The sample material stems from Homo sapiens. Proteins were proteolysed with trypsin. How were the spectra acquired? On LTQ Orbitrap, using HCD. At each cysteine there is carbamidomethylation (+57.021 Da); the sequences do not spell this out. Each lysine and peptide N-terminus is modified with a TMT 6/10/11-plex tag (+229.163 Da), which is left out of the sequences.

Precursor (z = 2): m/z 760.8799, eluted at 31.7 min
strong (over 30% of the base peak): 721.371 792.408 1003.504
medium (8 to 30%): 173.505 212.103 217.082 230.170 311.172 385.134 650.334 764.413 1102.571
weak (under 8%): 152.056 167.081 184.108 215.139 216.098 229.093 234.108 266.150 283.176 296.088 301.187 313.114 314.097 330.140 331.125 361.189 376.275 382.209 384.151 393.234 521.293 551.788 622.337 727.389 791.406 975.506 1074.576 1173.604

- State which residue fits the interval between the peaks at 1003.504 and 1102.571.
  The separation is 99.067, consistent with valine (V) at residue mass 99.068.

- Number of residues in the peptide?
  Number of residues: 12.

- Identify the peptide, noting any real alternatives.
  #1 YQEAAPNVANNT (very strong, 99%)

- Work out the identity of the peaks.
  234.108 = y2 +NT | 393.234 = b1 +Y | 521.293 = b2 +Q | 650.334 = b3 +E | 721.371 = b4 +A | 792.408 = b5 +A | 1003.504 = b7 +PN | 1102.571 = b8 +V | 1173.604 = b9 +A | 216.098 = y2-H2O | 217.082 = y2-NH3 | 330.140 = y3-H2O | 331.125 = y3-NH3 | 622.337 = a3 | 764.413 = a5 | 975.506 = a7 | 1074.576 = a8 | 184.108 = internal-PN-CO | 212.103 = internal-PN | 229.093 = internal-NN | 311.172 = internal-PNV | 382.209 = internal-APNV | 230.170 = cleaved tag

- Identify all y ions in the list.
  y2.